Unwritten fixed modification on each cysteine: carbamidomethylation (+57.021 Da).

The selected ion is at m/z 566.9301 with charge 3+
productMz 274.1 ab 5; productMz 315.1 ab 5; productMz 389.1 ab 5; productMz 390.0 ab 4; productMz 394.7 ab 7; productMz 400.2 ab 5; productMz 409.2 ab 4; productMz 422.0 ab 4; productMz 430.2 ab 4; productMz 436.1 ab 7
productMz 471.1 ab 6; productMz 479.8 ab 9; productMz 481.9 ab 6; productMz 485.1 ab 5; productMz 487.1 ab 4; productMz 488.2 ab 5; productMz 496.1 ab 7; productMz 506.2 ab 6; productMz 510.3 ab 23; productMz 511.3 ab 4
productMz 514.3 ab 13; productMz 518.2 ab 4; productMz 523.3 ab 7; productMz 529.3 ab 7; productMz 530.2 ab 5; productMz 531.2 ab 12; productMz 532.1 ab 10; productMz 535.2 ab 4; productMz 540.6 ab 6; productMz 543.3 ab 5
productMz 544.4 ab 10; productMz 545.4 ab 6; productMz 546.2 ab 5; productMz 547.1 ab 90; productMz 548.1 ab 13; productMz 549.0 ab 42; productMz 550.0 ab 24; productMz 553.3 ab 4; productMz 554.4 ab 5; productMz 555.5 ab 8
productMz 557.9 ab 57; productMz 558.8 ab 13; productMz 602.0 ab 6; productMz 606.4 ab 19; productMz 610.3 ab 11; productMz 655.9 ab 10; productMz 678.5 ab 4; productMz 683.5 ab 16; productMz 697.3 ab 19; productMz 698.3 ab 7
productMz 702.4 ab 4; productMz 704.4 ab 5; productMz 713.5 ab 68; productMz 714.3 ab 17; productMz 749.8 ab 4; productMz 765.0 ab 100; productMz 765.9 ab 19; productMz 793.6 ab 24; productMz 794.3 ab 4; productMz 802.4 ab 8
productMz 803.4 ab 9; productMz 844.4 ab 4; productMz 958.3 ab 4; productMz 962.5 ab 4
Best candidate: LCDVAEAHPTDDTVR
P(correct): 99%
Modified residues: only the fixed ones | Formula: C69H111N21O27S | Calculated mass: 1697.7679 Da | Matched intensity: 18% | Bonds covered: 4 of 14
Matched peaks: b(3)+ (389.1) | b(4)+ (488.2) | a(5)+ (531.2) | y(11)++ (606.4) | y(12)++ (655.9) | y(13)++ or b(13)++ (713.5) | y(14)++ (793.6) | y(7)+ (803.4)

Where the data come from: Only two runs are present: one labelled as a control and one labelled 'PDSSalt', probably a salt treatment or a different sample type. The peptides result from digestion with trypsin. Fragmentation: CID. MS2 resolution: low (0.5 m/z tolerance).